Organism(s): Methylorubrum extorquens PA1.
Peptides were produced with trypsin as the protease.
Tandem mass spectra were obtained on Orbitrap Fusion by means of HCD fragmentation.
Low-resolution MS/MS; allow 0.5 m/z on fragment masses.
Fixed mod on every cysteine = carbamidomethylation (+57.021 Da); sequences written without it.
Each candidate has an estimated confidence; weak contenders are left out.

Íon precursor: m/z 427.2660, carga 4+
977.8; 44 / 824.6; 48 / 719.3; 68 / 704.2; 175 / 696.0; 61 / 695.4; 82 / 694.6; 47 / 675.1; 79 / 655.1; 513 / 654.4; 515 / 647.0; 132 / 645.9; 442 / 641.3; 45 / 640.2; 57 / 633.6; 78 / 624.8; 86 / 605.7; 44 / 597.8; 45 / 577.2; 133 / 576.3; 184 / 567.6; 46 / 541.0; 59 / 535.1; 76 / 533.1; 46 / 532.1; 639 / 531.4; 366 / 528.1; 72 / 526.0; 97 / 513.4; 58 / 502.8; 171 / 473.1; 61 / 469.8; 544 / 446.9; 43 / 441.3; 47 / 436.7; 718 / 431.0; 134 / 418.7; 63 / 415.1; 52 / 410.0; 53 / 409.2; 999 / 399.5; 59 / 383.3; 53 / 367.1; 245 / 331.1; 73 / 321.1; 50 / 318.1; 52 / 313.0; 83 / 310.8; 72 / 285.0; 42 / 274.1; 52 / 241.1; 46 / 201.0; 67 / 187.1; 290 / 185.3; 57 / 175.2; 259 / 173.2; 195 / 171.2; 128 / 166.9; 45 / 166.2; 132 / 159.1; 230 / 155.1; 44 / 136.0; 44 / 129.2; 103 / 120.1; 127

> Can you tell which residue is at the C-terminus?
Arginine, written R.

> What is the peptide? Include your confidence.
LSVVPIRIPSLAERR
ID confidence: 0.99

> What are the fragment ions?
| m/z | ion |
|---|---|
| 175.2 | y1+ |
| 331.1 | y2+ |
| 166.2 | y2++ |
| 531.4 | y4+ |
| 654.4 | y11++ |
| 436.7 | y11+++ |
| 704.2 | y12++ |
| 469.8 | y12+++ |
| 502.8 | y13+++ |
| 201.0 | b2+ |
| 383.3 | b7++ |
| 532.1 | b10++ |
| 513.4 | y4-H2O+ |
| 173.2 | a2+ |

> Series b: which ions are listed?
b2, b7 and b10.

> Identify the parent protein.
Two component, sigma54 specific, transcriptional regulator, Fis family (Mchl_3050, B7KRF2), residues 300 to 314.

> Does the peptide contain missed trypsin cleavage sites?
2 in total, after R7 and R14.